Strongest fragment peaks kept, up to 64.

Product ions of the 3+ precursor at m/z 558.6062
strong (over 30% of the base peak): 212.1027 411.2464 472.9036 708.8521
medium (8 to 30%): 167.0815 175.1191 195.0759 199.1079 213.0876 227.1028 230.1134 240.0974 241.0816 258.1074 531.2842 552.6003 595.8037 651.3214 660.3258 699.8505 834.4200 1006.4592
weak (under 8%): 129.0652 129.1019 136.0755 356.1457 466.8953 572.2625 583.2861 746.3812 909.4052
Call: QEPEEARPGPGDHVR, probability 99%
PTMs: none; Share of listed intensity explained: 85%; Protein match: Holdfast synthesis protein HfsA (hfsA, A0A0H3CCB5); Location: 447-461; Species: Caulobacter vibrioides
Peak labels: 175.1191 y1, 199.1079 EP-28 internal, 212.1027 GPG internal, 227.1028 EP internal, 230.1134 a2, 240.0974 b2-18, 241.0816 b2-17, 258.1074 b2, 356.1457 EPE internal, 411.2464 y3, 472.9036 y13(3+), 531.2842 y10(2+), 552.6003 precursor-18(3+), 583.2861 PEEAR internal, 595.8037 y11(2+), 651.3214 y12-18(2+), 660.3258 y12(2+), 699.8505 y13-18(2+), 708.8521 y13(2+), 834.4200 y8

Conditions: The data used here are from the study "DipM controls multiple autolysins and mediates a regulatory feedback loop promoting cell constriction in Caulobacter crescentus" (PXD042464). The biological material was derived from Caulobacter vibrioides. Experimental condition: strain: NA1000 derivative; material: cells; extract: anti-FLAG co-immunoprecipitation after formaldehyde crosslinking. Protein digestion was performed with trypsin. Tandem mass spectra were obtained on Q Exactive Plus by means of HCD fragmentation.